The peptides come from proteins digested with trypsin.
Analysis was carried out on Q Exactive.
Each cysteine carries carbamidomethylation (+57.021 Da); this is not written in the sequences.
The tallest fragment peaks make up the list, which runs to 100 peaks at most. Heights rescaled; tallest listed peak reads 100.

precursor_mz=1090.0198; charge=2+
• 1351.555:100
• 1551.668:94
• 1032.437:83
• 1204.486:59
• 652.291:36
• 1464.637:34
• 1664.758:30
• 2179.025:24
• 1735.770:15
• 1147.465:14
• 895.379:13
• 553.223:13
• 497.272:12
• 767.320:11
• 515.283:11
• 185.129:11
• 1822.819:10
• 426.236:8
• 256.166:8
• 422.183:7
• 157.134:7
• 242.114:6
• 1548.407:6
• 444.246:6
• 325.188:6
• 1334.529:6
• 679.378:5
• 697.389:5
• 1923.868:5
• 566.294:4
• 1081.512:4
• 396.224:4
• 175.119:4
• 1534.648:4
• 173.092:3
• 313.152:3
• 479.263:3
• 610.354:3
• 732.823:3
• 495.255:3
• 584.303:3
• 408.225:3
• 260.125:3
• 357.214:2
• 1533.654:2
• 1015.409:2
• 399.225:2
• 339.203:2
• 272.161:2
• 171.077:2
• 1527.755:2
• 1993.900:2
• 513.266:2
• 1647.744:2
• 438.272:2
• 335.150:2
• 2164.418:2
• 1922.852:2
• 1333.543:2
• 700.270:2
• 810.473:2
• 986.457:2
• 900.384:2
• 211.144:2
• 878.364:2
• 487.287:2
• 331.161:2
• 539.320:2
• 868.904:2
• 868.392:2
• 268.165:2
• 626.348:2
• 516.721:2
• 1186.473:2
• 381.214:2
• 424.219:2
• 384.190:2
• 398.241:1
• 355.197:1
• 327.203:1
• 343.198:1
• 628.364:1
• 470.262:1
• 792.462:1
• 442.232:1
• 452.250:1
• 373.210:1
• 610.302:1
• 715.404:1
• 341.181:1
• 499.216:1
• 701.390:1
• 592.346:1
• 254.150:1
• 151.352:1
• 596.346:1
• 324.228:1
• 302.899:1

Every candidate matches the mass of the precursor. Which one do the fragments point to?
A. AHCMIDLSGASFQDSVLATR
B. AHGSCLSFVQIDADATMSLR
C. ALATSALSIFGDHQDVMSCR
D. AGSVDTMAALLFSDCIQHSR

Chosen: C (ALATSALSIFGDHQDVMSCR). Matched b and y ions: 3 for A, 1 for B, 26 for C and 1 for D.

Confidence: 0.98
What each peak is: 157.13 -> a2, 173.09 -> int. AT, 175.12 -> y1, 185.13 -> b2, 242.11 -> int. ATS-H2O, 254.15 -> int. SAL-H2O, 256.17 -> b3, 260.13 -> int. ATS, 272.16 -> int. SAL, 331.16 -> int. ATSA, 335.15 -> y2, 339.20 -> b4-H2O, 357.21 -> b4, 373.21 -> int. LATS, 422.18 -> y3, 426.24 -> b5-H2O, 444.25 -> b5, 487.29 -> a6, 497.27 -> b6-H2O, 515.28 -> b6, 553.22 -> y4, 610.35 -> b7-H2O, 628.36 -> b7, 652.29 -> y5, 697.39 -> b8-H2O, 715.40 -> b8, 732.82 -> y12²⁺, 767.32 -> y6, 810.47 -> b9-H2O, 868.39 -> y15²⁺, 895.38 -> y7, 1015.41 -> y8-NH3, 1032.44 -> y8, 1081.51 -> precursor-NH3²⁺, 1147.47 -> y9, 1186.47 -> y10-H2O, 1204.49 -> y10, 1333.54 -> y11-H2O, 1334.53 -> y11-NH3, 1351.56 -> y11, 1464.64 -> y12, 1527.76 -> b15, 1533.65 -> y13-H2O, 1534.65 -> y13-NH3, 1551.67 -> y13, 1664.76 -> y14, 1822.82 -> y16, 1923.87 -> y17, 2179.03 -> precursor